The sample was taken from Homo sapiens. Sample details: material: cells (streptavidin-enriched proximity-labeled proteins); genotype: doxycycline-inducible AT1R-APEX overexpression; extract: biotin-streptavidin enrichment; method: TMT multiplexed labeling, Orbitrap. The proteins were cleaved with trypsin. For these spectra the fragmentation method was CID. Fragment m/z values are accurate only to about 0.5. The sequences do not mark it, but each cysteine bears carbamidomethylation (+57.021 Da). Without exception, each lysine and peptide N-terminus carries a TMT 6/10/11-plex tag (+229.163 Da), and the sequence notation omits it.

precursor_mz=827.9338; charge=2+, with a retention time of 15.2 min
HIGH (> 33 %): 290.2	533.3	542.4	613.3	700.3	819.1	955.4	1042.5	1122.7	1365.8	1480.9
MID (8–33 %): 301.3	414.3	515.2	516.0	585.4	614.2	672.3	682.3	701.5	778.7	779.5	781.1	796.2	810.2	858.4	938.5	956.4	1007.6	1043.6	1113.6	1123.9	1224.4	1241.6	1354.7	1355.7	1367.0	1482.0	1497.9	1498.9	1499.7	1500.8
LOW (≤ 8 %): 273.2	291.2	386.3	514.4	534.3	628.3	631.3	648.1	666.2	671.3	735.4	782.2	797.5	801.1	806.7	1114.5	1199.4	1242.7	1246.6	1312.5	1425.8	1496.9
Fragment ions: 290.2 [y2 +DR] | 533.3 [y4 +QD] | 858.4 [y7 +PLD] | 955.4 [y8 +P] | 1042.5 [y9 +S] | 1113.6 [y10 +A] | 1241.6 [y11 +Q] | 1354.7 [y12 +L] | 301.3 [b1 +A] | 414.3 [b2 +L] | 542.4 [b3 +Q] | 613.3 [b4 +A] | 700.3 [b5 +S] | 797.5 [b6 +P] | 1007.6 [b8 +PL] | 1122.7 [b9 +D] | 1365.8 [b11 +QD] | 1480.9 [b12 +D] | 515.2 [y4-H2O] | 631.3 [y5-NH3] | 938.5 [y8-NH3] | 682.3 [b5-H2O] | 386.3 [a2] | 514.4 [a3] | 585.4 [a4] | 819.1 [prec-H2O^2+] | 534.3 [y4 isotope] | 614.2 [b4 isotope] | 956.4 [y8 isotope] | 1043.6 [y9 isotope] | 1114.5 [y10 isotope] | 1123.9 [b9 isotope] | 1242.7 [y11 isotope] | 1355.7 [y12 isotope] | 1367.0 [b11 isotope] | 1482.0 [b12 isotope]
Assignment: ALQASPPLDQDDR
Chance of being right: 99%
Could also be: nothing close
Mods: only the fixed ones; Chemical formula: C67[13C]4H116N19[15N]O25; Monoisotopic mass: 1653.8525 Da; Precursor error: +0.3 ppm; Backbone bonds with an ion: 10 of 12; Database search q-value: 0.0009; Organism: Homo sapiens